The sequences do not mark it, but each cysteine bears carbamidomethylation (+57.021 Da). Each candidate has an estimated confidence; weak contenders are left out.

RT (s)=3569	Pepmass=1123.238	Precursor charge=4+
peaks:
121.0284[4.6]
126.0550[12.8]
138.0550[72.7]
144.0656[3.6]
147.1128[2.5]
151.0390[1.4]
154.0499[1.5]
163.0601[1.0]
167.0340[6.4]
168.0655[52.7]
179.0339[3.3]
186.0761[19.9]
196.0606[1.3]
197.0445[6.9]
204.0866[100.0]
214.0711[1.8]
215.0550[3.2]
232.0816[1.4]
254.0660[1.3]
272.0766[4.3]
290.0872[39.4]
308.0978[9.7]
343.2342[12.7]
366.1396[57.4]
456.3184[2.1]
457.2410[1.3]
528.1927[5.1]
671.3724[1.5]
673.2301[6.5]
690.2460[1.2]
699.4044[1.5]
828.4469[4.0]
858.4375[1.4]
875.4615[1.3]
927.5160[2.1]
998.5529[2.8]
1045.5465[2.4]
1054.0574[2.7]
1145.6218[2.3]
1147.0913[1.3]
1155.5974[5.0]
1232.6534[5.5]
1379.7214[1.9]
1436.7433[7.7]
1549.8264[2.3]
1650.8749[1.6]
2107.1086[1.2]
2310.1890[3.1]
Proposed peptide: LTNQTLGFSFAVEQDIPVK plus an N-glycan near 2383 Da; its composition is open
Reliability: very likely
Other candidates: none
Fragment ions: 204.09 = HexNAc, 138.06 = HexNAc fragment, 366.14 = HexHexNAc, 168.07 = HexNAc-2H2O, 290.09 = NeuGc-H2O, 186.08 = HexNAc-H2O, 343.23 = y3, 308.10 = NeuGc, 1436.74 = y13, 1232.65 = y11, 528.19 = Hex2HexNAc, 1155.60 = Y1(2+), 828.45 = y7, 144.07 = HexNAc fragment, 2310.19 = Y1, 998.55 = y9, 1054.06 = Y0(2+), 147.11 = y1, 1549.83 = y14, 1145.62 = y10, 927.52 = y8, 456.32 = y4, 1379.72 = y12, 1650.87 = y15, 671.37 = b6, 699.40 = y6, 858.44 = b8-NH3, 457.24 = b4, 875.46 = b8, 2107.11 = Y0

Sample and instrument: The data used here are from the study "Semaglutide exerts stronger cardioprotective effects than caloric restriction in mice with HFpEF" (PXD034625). The biological source of the sample is Mus musculus. Experimental condition: material: blood plasma. Protease: trypsin. Ions fragmented via HCD.